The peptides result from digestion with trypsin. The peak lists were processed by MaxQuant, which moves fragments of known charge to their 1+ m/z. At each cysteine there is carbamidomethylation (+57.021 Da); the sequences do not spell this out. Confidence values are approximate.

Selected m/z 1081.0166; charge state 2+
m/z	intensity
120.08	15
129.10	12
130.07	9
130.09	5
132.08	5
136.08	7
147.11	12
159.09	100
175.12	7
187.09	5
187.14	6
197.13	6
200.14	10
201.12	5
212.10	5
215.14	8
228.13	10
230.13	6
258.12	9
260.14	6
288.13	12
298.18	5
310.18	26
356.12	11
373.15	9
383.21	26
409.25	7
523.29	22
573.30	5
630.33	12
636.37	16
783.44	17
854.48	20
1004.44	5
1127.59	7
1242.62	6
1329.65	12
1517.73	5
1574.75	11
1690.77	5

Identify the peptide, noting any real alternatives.
LTWADGSTSDCIAFLNVYK
Confidence: 99%

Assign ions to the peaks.
immonium F 120.08, y1-H2O 129.10, y1-NH3 130.09, immonium Y 136.08, y1 147.11, immonium W 159.09, a2 187.14, b2-H2O 197.13, internal LN-CO 200.14, b2 215.14, internal LN 228.13, internal WA-CO 230.13, internal WA 258.12, internal TW-CO 260.14, internal TW 288.13, y2 310.18, internal WAD 373.15, b3-H2O 383.21, y3 409.25, y4 523.29, y5 636.37, y6 783.44, y7 854.48, y9 1127.59, y10 1242.62, y11 1329.65, y13 1517.73, y14 1574.75